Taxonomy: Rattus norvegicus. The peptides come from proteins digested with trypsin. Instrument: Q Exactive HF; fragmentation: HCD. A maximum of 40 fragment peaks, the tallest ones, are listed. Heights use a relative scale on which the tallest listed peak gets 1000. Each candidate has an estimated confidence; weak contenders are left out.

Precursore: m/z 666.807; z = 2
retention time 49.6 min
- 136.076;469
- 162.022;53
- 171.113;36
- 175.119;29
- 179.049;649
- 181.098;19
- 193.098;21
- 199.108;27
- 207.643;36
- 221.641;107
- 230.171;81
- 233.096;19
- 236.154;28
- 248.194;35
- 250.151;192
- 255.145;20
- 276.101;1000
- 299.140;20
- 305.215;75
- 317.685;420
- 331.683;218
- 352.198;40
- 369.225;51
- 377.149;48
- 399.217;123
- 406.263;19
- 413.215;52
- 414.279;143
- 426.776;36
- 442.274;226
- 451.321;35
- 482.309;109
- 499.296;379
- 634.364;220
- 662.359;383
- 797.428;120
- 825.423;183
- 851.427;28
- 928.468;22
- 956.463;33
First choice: [TMTpro]-HGYYMTPC[Carbamidomethyl] - 99%
PTMs: a TMTpro tag on the N-terminus and carbamidomethylation on C8
Theoretical neutral mass: 1331.5963 Da
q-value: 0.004
Taxon: Rattus norvegicus
Precursor neutral mass: 1331.599 Da
Termini: one end was not made by the enzyme
Fragment ions:
179.049 → y_1 +C[Carbamidomethyl]
276.101 → y_2 +P
377.149 → y_3 +T
442.274 → b_1 +[TMTpro]-H
499.296 → b_2 +G
662.359 → b_3 +Y
825.423 → b_4 +Y
413.215 → b_4++
956.463 → b_5 +M
414.279 → a_1
634.364 → a_3
797.428 → a_4
928.468 → a_5
171.113 → internal TP-CO
181.098 → internal TP-H2O
199.108 → internal TP
233.096 → internal MT
136.076 → imm(Y)
305.215 → whole tag